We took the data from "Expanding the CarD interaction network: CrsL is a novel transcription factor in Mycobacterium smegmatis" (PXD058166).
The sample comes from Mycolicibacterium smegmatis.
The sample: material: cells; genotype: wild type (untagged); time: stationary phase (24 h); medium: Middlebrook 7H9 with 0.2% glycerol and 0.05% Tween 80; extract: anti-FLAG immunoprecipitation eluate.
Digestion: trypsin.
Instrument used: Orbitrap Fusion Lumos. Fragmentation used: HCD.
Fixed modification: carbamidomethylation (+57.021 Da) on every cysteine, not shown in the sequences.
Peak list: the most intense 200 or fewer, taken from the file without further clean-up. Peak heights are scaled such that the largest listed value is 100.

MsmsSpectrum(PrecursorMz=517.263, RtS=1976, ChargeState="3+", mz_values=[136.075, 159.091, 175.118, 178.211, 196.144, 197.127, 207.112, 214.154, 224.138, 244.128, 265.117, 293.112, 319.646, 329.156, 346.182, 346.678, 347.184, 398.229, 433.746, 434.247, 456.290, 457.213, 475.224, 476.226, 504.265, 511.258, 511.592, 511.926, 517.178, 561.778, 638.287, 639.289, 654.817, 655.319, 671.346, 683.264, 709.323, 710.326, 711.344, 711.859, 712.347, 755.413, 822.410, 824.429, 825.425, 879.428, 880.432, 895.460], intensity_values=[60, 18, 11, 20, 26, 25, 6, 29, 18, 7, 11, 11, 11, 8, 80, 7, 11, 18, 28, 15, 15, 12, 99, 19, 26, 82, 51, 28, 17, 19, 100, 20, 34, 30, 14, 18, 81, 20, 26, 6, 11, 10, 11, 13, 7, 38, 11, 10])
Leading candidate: QLWDKGLAYEGNR
Confidence: very high, 99%
Calculated mass: 1548.7685 Da | Matched intensity: 83% | Protein: Isoleucine--tRNA ligase (ileS, A0QX46) | Location: 166-178 | Taxon: Mycolicibacterium smegmatis
Identified fragments: y1 (175.12); y3 (346.18); y4 (475.22); y5 (638.29); y5++ (319.65); y6 (709.32); y7 (822.41); y8 (879.43); y9++ (504.27); y10++ (561.78); y11++ (654.82); b5 (671.35); y3-NH3 (329.16); y4-H2O (457.21); b2-H2O (224.14); b6-NH3 (711.34); b7-NH3 (824.43); b8-NH3 (895.46); a2 (214.15); parent-H2O+++ (511.26); internal DK (244.13); internal YE-CO (265.12); internal YE (293.11); imm. Y (136.08); imm. W (159.09); y3 iso1 (347.18); y4 iso1 (476.23); parent-H2O+++ iso1 (511.59); parent-H2O+++ iso2 (511.93); y5 iso1 (639.29); y11++ iso1 (655.32); y6 iso1 (710.33); b6-NH3 iso1 (712.35); b7-NH3 iso1 (825.43); y8 iso1 (880.43)